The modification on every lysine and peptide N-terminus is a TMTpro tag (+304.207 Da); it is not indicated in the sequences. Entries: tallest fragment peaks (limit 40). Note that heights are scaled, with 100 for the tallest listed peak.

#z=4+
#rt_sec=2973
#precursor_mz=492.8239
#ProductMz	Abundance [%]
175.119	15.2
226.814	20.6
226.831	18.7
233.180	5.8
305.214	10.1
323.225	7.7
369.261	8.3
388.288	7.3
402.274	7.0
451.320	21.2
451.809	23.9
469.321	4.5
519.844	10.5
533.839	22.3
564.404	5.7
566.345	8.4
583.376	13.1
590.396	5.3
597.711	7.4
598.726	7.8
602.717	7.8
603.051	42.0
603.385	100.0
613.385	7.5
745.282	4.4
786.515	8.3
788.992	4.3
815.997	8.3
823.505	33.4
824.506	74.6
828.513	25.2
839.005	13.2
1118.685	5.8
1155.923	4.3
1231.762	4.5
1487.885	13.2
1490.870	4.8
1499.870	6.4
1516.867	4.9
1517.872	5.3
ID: KISEVPVKR (high, 99%)
Modifications: only the fixed ones; Elemental formula: C71[13C]21H161N17[15N]6O22; Theoretical neutral mass: 1967.2713 Da; Error: -2.4 ppm; Matched intensity: 22%; Bond coverage: 6 of 8; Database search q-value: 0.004
Ions assigned:
175.119 y1
402.274 y4^2
451.809 y5^2
1118.685 y7
1231.762 y8
369.261 b1^2
469.321 b3^2
533.839 b4^2
583.376 b5^2
598.726 b8^3
590.396 y2-NH3
786.515 y4-NH3
305.214 tag ion

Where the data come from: The peptides come from proteins digested with trypsin. Spectra were acquired on Orbitrap Fusion Lumos.